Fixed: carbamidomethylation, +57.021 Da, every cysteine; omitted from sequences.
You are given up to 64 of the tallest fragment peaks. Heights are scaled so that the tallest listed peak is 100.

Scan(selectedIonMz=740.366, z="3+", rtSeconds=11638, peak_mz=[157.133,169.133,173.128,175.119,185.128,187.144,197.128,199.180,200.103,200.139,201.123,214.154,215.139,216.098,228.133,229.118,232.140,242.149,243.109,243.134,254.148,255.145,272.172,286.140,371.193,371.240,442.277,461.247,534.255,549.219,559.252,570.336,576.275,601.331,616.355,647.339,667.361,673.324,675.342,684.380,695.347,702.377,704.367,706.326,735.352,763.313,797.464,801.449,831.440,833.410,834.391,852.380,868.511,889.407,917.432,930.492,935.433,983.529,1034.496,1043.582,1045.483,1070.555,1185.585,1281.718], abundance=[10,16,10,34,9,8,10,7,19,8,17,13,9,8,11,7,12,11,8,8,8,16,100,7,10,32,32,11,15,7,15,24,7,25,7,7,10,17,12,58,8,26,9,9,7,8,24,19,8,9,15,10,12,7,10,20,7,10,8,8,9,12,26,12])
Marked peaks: {"y1 +R": 175.119, "y2 +P": 272.172, "y3 +V": 371.240, "y4 +A": 442.277, "y5 +Q": 570.336, "y6 +N": 684.380, "y7 +L": 797.464, "y9 +DA": 983.529, "y10 +S": 1070.555, "y11 +D": 1185.585, "b3 +AAG": 200.103, "b6 +MN[Deamidated]L": 559.252, "b7 +F": 706.326, "b8 +Q": 834.391, "b9 +T": 935.433, "b10 +V": 1034.496, "y2-NH3": 255.145, "int. AL-CO": 157.133, "int. VP-CO": 169.133, "int. TV-CO": 173.128, "int. AL": 185.128, "int. VP": 197.128, "int. LN-CO": 200.139, "int. TV": 201.123, "int. LN": 228.133, "int. N[Deamidated]L": 229.118, "int. NQ": 243.109}
Shortlist:
* AAGMN[Deamidated]LFQTVDSDALNQAVPR: 95%
Mods: deamidation on N5 | Explained intensity: 58% | Bond coverage: 15 of 20 | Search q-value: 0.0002 | Order not fixed by the main ion series: A1-G3, M4-L6, D13-A14

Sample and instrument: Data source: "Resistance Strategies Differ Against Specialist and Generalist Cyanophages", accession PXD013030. Conditions of this sample: organism: Synechococcus; treatment: cyanophage infection. Digested with trypsin. Instrument and fragmentation method: Q Exactive, HCD.